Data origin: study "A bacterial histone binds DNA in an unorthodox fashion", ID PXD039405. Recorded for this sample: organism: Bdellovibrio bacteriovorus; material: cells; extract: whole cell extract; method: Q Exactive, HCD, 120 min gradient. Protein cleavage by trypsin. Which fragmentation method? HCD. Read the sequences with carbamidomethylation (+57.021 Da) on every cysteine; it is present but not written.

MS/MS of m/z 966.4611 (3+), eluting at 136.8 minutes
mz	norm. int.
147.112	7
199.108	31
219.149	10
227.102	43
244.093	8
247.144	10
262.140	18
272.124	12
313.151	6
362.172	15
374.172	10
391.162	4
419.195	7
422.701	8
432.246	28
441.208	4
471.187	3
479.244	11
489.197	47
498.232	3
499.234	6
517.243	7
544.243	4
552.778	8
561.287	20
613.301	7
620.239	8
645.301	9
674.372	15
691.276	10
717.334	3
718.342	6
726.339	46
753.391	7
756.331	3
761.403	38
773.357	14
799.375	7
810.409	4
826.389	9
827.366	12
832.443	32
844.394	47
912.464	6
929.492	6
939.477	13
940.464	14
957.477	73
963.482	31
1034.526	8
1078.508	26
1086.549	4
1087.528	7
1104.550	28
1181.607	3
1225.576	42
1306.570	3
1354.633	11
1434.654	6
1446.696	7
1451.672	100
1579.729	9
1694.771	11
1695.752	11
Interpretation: FGPSQQGAAIFVDGAPEFDMASLEGLDK
Confidence in the match: 0.99
Modifications: none | Calculated monoisotopic mass: 2896.3589 Da | Backbone bonds with an ion: 19 of 27 | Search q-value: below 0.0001 | Source protein: RNA methyltransferase, TrmH family, group (Bd2995, Q6MIZ9) | Species: Bdellovibrio bacteriovorus | Residues the ladder does not order: F1-Q5, G7-A8, G14-A15, P16-E17, G25-L26
Peaks accounted for:
m/z 147.112: y1
m/z 199.108: int(PE-CO)
m/z 219.149: int(FV-CO)
m/z 227.102: int(PE)
m/z 244.093: int(DGA)
m/z 247.144: int(FV)
m/z 262.140: y2
m/z 272.124: int(VDG)
m/z 313.151: int(PSQ)
m/z 362.172: int(FVD)
m/z 374.172: int(PEF)
m/z 419.195: int(FVDG)
m/z 432.246: y4
m/z 441.208: int(PSQQ)
m/z 489.197: int(PEFD)
m/z 498.232: int(PSQQG)
m/z 499.234: b5-H2O
m/z 517.243: b5
m/z 561.287: y5
m/z 620.239: int(PEFDM)
m/z 645.301: b6
m/z 674.372: y6
m/z 691.276: int(PEFDMA)
m/z 717.334: y13-H2O^2
m/z 726.339: y13^2
m/z 756.331: b8-NH3
m/z 761.403: y7
m/z 773.357: b8
m/z 826.389: b9-H2O
m/z 827.366: b9-NH3
m/z 832.443: y8
m/z 844.394: b9
m/z 957.477: b10
m/z 963.482: y9
m/z 1078.508: y10
m/z 1087.528: b11-NH3
m/z 1104.550: b11
m/z 1225.576: y11
m/z 1434.654: y13-NH3
m/z 1446.696: b15
m/z 1451.672: y13
m/z 1579.729: y15
m/z 1694.771: y16